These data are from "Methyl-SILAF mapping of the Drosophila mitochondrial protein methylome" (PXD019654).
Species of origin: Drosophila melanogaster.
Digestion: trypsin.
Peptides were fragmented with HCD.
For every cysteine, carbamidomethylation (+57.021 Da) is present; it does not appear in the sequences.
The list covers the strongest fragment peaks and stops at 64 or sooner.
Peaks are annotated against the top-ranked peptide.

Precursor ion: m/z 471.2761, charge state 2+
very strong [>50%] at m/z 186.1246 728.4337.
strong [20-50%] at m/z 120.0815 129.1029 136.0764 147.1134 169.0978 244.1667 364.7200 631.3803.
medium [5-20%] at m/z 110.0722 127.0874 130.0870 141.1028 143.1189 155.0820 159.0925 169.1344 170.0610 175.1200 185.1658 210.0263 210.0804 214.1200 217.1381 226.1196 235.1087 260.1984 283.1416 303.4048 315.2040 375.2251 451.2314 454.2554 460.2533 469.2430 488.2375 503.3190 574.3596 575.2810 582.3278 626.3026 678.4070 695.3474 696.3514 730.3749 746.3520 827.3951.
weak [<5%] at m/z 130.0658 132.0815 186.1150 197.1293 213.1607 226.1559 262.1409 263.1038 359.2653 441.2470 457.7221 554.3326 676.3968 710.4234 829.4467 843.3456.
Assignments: {"147.1134": "y1 +K", "260.1984": "y2 +I", "359.2653": "y3 +V", "503.3190": "y5 +GS", "574.3596": "y6 +A", "631.3803": "y7 +G", "728.4337": "y8 +P", "364.7200": "y8++", "214.1200": "b2 +NV", "129.1029": "y1-H2O", "130.0870": "y1-NH3", "710.4234": "y8-H2O", "186.1246": "a2", "226.1196": "int. PGA", "283.1416": "int. PGAG", "469.2430": "int. PGAGSV"}
Suggested sequence: NVPGAGSVIK
Match confidence: near certain, 99%
Molecular formula: C41H72N12O13 | Precursor error: +3.7 ppm | Share of listed intensity explained: 45% | Cleavages seen: 7 of 9 | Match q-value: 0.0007 | Organism: Drosophila melanogaster | Observed mass: 940.538 Da